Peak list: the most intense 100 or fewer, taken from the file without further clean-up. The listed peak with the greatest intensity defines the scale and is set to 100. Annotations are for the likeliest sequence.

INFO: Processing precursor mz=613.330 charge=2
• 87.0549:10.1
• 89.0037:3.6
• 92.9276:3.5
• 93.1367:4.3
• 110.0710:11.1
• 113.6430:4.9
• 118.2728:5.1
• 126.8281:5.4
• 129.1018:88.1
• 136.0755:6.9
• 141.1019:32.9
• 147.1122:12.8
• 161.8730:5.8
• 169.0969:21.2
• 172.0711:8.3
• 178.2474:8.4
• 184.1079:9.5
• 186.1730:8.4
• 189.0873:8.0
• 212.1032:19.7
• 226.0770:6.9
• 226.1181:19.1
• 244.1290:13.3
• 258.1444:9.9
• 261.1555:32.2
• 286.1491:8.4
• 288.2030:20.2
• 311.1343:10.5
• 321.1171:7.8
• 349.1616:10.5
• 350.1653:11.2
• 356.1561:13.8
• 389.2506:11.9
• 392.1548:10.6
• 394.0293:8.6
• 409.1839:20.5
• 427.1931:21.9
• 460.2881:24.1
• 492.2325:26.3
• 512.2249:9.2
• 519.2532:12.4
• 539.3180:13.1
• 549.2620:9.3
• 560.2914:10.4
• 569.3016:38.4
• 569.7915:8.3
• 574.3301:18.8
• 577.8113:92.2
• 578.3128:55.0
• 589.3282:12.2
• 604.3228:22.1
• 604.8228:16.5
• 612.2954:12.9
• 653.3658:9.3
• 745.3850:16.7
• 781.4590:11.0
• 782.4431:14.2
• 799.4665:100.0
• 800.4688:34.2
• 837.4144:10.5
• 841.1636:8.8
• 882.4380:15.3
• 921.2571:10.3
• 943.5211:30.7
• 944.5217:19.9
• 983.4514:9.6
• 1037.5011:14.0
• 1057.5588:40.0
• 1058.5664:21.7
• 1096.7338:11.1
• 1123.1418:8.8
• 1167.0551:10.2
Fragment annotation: N immonium = 87.05, y1-H2O = 129.10, a2 = 141.10, y1 = 147.11, b2 = 169.10, internal NG = 172.07, internal PN-CO = 184.11, internal PN = 212.10, y2-NH3 = 244.13, y2 = 261.16, internal PNGS = 356.16, y3 = 389.25, b5-H2O = 409.18, b5 = 427.19, y4 = 460.29, internal PLEAK = 539.32, y11-NH3^2 = 569.30, y11^2 = 577.81, y11^2+i = 578.31, y5 = 589.33, precursor-H2O^2 = 604.32, precursor-H2O^2+i = 604.82, internal PLEAKN = 653.37, y7-H2O = 781.46, y7-NH3 = 782.44, y7 = 799.47, y7+i = 800.47, b9 = 837.41, y9 = 943.52, y9+i = 944.52, y10 = 1057.56, y10+i = 1058.57
Proposed peptide: APNGSPLEAKNK
Confidence: 99%
Competing matches: n/a
Modifications: none
Chemical formula: C52H88N16O18
Calculated mass: 1224.6463 Da
Cleavages seen: 9 of 11
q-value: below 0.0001
From protein: RagB/SusD family nutrient uptake outer membrane protein (CUB97_06185, A0A2M8M9H4)
Location: 355-366
Measured neutral mass: 1224.645 Da
Order not shown by the fragments: G4-S5, P6-L7

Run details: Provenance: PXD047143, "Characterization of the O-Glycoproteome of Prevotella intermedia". Sample: Prevotella intermedia ATCC 25611 = DSM 20706. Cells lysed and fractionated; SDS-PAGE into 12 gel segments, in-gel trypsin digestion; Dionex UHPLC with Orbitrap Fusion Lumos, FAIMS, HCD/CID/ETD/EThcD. Sample conditions: strain: ATCC 25611. Proteolysis: trypsin. Acquired on Orbitrap Fusion Lumos.